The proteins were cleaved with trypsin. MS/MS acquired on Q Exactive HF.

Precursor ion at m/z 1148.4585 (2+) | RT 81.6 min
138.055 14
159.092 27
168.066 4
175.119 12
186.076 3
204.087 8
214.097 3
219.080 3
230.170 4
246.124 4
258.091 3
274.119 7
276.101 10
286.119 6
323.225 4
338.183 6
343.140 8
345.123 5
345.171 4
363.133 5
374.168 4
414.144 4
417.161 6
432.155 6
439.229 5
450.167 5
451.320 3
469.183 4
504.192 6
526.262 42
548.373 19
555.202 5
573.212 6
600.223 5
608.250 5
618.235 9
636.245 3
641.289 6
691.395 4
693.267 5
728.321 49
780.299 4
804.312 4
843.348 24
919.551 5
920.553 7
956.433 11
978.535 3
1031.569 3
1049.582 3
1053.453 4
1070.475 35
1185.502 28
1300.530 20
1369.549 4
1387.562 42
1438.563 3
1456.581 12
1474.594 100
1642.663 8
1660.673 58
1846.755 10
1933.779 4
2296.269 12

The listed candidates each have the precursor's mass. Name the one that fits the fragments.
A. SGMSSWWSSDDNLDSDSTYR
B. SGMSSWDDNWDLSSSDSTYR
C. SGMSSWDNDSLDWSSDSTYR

A

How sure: confident
Fragment assignments: 159.092 is W immonium, 175.119 is y1, 219.080 is int. MS, 246.124 is int. SW-CO, 258.091 is b3-H2O, 274.119 is int. SW, 276.101 is b3, 338.183 is y2, 345.123 is b4-H2O, 363.133 is b4, 432.155 is b5-H2O, 439.229 is y3, 450.167 is b5, 526.262 is y4, 608.250 is a6, 618.235 is b6-H2O, 636.245 is b6, 641.289 is y5, 728.321 is y6, 804.312 is b7-H2O, 843.348 is y7, 956.433 is y8, 1053.453 is y9-NH3, 1070.475 is y9, 1185.502 is y10, 1300.530 is y11, 1369.549 is y12-H2O, 1387.562 is y12, 1456.581 is y13-H2O, 1474.594 is y13, 1642.663 is y14-H2O, 1660.673 is y14, 1846.755 is y15, 1933.779 is y16